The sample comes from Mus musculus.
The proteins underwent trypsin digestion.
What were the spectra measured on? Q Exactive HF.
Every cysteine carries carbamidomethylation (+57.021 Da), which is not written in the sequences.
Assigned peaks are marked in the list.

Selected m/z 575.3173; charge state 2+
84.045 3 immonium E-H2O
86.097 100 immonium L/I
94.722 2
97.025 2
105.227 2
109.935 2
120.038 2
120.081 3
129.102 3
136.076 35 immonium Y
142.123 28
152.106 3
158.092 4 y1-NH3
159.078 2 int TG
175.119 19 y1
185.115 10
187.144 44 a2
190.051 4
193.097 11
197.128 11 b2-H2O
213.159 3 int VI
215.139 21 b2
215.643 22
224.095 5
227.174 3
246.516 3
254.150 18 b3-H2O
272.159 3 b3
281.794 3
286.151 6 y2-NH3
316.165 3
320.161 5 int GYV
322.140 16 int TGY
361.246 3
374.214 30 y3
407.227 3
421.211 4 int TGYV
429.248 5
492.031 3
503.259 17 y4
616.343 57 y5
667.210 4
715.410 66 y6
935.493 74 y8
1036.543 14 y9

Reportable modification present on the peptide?
No, none.

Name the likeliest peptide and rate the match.
* ITGYVIEAQR (0.99)